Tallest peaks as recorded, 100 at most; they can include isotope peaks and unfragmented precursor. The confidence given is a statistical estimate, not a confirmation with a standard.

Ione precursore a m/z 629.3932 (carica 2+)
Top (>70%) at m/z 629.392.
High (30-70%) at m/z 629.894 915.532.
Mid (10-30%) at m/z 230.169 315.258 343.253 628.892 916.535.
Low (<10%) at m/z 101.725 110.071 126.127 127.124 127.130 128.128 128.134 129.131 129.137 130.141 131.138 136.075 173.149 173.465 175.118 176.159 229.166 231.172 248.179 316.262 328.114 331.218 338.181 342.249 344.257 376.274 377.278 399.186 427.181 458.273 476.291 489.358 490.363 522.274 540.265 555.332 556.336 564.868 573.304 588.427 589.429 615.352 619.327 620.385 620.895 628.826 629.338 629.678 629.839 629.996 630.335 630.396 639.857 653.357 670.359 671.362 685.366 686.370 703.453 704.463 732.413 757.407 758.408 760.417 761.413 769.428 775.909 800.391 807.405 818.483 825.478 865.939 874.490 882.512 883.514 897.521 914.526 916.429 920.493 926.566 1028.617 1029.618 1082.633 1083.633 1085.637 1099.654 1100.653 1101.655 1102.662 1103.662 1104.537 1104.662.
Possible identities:
1. (+229.16)-LPDDVLK(+229.16)	99%
Modifications: a TMT 6/10/11-plex tag on the N-terminus and a TMT 6/10/11-plex tag on K7; Chemical formula: C52[13C]8H102N10[15N]2O16; Monoisotopic mass: 1256.7746 Da; Bonds covered: 6 of 6; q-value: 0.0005; Protein: Calcium-binding protein NCS-1 (CTHT_0030160, G0S3P8); Precursor neutral mass: 1256.772 Da
Annotation:
126.127  reporter
127.124  reporter
127.130  reporter
128.128  reporter
128.134  reporter
129.131  reporter
129.137  reporter
130.141  reporter
131.138  reporter
230.169  tag ion
231.172  tag ion isotope
315.258  a1
316.262  a1 isotope
328.114  int PDD
343.253  b1
344.257  b1 isotope
376.274  y1
377.278  y1 isotope
427.181  int PDDV
458.273  y6++
489.358  y2
490.363  y2 isotope
540.265  int PDDVL
555.332  b3
556.336  b3 isotope
588.427  y3
589.429  y3 isotope
620.385  precursor-H2O++
629.392  precursor++
629.894  precursor++ isotope
630.396  precursor++ 2nd isotope
670.359  b4
671.362  b4 isotope
703.453  y4
704.463  y4 isotope
769.428  b5
818.483  y5
882.512  b6
883.514  b6 isotope
897.521  y6-H2O
915.532  y6
916.535  y6 isotope

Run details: Taxon: Thermochaetoides thermophila. Protease used: trypsin. Data were collected with HCD fragmentation on Q Exactive Plus.